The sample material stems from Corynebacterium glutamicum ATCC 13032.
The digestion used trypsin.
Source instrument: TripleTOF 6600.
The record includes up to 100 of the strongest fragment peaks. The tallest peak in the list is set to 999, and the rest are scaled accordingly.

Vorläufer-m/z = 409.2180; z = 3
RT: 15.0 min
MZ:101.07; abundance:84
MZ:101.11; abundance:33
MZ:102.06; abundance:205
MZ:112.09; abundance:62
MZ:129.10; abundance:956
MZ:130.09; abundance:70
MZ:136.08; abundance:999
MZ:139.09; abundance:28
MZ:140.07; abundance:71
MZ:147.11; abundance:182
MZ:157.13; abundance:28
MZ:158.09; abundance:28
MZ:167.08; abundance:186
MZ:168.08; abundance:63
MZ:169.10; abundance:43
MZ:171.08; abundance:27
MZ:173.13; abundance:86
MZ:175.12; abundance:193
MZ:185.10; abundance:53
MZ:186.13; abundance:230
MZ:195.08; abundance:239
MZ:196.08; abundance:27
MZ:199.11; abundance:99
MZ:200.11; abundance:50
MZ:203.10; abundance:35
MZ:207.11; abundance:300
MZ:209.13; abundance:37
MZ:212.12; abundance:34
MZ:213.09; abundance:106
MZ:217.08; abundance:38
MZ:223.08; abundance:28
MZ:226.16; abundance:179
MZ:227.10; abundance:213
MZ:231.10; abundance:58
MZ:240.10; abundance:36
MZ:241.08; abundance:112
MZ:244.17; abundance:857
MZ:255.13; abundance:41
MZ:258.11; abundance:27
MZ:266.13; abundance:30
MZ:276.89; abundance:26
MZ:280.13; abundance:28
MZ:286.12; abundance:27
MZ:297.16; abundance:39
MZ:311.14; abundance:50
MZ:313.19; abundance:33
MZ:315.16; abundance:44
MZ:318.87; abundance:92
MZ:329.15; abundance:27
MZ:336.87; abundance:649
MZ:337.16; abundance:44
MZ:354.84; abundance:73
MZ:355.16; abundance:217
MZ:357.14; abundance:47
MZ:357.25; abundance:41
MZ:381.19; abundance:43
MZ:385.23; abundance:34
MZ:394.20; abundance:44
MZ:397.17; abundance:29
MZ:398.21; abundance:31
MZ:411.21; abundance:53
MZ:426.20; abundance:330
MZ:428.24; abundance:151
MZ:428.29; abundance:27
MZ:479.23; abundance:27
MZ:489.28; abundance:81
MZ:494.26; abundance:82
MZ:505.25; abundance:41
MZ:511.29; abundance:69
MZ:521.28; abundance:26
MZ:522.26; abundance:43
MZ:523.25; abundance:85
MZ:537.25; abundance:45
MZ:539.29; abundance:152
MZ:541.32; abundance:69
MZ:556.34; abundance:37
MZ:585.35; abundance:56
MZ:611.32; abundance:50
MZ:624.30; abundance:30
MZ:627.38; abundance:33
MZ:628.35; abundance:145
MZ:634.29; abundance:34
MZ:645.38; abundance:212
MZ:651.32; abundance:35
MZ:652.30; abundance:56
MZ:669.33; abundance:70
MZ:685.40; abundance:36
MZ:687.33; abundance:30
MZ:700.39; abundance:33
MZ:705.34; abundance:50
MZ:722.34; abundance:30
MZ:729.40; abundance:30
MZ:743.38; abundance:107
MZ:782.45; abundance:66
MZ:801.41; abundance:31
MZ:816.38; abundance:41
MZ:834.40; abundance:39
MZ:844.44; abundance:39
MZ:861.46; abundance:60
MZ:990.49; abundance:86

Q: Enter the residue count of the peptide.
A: Length: 11 residues.

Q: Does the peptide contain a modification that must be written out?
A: Nope.

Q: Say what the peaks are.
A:
147.11 y1
244.17 y2
357.25 y3
428.29 y4
685.40 y6
782.45 y7
129.10 y1-H2O
130.09 y1-NH3
226.16 y2-H2O
241.08 b2-H2O
426.20 b4-H2O
523.25 b5-H2O
652.30 b6-H2O
102.06 a1
231.10 a2
101.07 imm. Q
101.11 imm. K

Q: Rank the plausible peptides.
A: EEGKPEQAIPK
Conf.: 99%

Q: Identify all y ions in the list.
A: y1, y2, y3, y4, y6 and y7.